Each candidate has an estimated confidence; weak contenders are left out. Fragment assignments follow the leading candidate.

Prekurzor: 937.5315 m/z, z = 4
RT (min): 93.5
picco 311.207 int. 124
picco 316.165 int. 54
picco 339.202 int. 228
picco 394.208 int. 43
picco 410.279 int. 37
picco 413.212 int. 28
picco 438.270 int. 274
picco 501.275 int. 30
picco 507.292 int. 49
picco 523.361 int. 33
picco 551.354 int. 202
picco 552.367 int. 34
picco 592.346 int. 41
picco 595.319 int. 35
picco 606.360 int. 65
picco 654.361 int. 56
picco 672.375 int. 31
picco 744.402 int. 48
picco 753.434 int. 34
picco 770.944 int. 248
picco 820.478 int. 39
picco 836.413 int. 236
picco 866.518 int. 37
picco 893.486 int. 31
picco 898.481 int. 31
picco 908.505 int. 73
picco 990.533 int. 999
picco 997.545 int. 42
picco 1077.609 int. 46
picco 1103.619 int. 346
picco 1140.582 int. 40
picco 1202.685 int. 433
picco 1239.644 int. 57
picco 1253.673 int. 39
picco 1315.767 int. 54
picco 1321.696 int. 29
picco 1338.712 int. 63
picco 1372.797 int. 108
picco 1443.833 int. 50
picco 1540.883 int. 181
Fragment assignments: 893.486 y8, 990.533 y9, 1103.619 y10, 1202.685 y11, 1315.767 y12, 1372.797 y13, 1443.833 y14, 1540.883 y15, 770.944 y15(2+), 820.478 y16(2+), 339.202 internal PAGI, 438.270 internal PAGIV, 551.354 internal PAGIVI
Match: LPTIIVPEQTIEIPSIKFSVPAGIVIPSFQALTAR at M+1, 0.50 or LPTIIVPEQ(+0.98)TIEIPSIKFSVPAGIVIPSFQALTAR, 0.40
A deamidated peptide is hard to tell from a heavier isotope of the unmodified one.
Source protein: Apolipoprotein B-100 (APOB, P04114)
Protein's organism: Homo sapiens

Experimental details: Sample source (organism): Homo sapiens. The fragmentation method was HCD.